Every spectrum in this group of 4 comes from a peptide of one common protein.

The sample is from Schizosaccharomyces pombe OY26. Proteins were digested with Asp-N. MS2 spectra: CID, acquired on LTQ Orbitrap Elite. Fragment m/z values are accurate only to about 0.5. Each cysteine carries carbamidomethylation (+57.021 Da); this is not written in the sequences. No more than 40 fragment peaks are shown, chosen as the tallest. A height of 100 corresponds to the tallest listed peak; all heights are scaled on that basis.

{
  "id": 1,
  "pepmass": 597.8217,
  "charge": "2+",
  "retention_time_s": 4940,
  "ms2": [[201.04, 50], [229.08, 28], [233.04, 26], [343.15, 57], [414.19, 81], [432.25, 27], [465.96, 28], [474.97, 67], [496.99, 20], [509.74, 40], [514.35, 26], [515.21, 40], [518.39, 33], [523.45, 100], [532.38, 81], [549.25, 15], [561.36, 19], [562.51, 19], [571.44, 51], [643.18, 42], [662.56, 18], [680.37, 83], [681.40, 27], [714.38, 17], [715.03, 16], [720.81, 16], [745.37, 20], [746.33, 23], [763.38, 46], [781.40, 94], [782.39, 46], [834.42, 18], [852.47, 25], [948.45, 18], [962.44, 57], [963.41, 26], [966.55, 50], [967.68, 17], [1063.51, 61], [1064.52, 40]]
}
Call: DINATTFKATI 0.99
Fragment matches:
y2 +TI	233.04
y4 +KA	432.25
y6 +TF	680.37
y7 +T	781.40
y8 +A	852.47
y9 +N	966.55
b2 +DI	229.08
b3 +N	343.15
b4 +A	414.19
b5 +T	515.21
b7 +TF	763.38
b9 +KA	962.44
b10 +T	1063.51
b10(2+)	532.38
y5-18	561.36
y8-18	834.42
y9-18	948.45
b7-18	745.37
b7-17	746.33
a2	201.04
y6+i	681.40
y7+i	782.39
b9+i	963.41
y9+i	967.68
b10+i	1064.52

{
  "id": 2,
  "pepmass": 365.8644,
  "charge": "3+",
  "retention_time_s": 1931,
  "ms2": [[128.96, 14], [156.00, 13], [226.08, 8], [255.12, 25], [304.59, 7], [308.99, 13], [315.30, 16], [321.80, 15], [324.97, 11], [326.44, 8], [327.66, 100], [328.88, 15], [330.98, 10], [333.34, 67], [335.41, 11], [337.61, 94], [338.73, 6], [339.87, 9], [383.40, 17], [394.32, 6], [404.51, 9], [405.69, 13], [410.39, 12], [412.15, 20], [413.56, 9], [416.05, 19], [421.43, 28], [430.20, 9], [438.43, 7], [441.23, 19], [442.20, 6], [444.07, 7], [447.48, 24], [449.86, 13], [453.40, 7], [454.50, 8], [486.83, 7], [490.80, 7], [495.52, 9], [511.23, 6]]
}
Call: DSKVPKADVH 0.99
Fragment matches:
y1 +H	156.00
y2 +V	255.12
y4 +AD	441.23
y6(2+) +PK	333.34
y7(2+) +V	383.40
y8(2+) +K	447.48
y9(2+) +S	490.80
y9(3+)	327.66
b4	430.20
b8(2+)	421.43
b4-18 or b8-18(2+)	412.15
y4+i	442.20

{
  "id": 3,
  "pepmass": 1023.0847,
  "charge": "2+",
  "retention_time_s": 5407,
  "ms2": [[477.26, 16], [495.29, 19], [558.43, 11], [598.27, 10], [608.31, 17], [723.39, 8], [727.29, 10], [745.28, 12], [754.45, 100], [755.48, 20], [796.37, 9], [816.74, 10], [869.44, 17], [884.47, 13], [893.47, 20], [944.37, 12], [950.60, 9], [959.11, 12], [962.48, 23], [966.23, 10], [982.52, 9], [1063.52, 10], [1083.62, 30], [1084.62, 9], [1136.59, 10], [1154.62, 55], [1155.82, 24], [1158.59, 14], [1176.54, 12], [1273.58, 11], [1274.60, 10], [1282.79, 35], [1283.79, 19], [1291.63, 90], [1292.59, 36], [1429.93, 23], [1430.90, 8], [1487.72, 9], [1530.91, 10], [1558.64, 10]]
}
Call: DINATTFKATIDPVAKVLK 0.99
Fragment matches:
y5	558.43
y7 +PV	754.45
y8 +D	869.44
y9 +I	982.52
y10 +T	1083.62
y11 +A	1154.62
y12 +K	1282.79
y13 +F	1429.93
y14 +T	1530.91
b9	962.48
b10 +T	1063.52
b11 +I	1176.54
b12 +D	1291.63
b14 +PV	1487.72
b15 +A	1558.64
b17(2+) +KV	893.47
y11-18	1136.59
b6-18	598.27
b7-18	745.28
b9-18	944.37
b11-18	1158.59
b12-18	1273.58
y7+i	755.48
y10+i	1084.62
y12+i	1283.79
b12+i	1292.59
y13+i	1430.90

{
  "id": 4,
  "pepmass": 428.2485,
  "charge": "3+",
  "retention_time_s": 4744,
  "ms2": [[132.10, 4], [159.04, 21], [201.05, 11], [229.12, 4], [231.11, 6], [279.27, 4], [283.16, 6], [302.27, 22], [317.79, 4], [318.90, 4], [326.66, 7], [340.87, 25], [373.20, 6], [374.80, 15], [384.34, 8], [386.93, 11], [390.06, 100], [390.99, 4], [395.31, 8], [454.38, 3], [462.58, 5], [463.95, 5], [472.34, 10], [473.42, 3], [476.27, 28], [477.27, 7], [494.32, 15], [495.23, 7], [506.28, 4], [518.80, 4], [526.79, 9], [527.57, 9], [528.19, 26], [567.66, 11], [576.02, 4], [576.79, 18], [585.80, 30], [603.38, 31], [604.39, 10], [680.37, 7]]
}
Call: DIKHWPFKVI 0.99
Fragment matches:
y1 +I	132.10
y2 +V	231.11
y4 +FK	506.28
y5 +P	603.38
y5(2+)	302.27
y6(2+) +W	395.31
y7(2+) +H	463.95
y8(2+) +K	528.19
y9(3+) +I	390.06
b2 +DI	229.12
b4 +KH	494.32
b5 +W	680.37
b5(2+)	340.87
b8(2+) +PFK	526.79
b9(2+) +V	576.79
b4-18	476.27
a2	201.05
imm W	159.04
y5+i	604.39

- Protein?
  Ribosome-associated molecular chaperone sks2 (sks2, Q10284).

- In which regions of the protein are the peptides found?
  DIKHWPFKVI (88-97), DINATTFKATI (306-316), DINATTFKATIDPVAKVLK (306-324), DSKVPKADVH (325-334).

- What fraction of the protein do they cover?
  6%, that is 39 of 613 residues.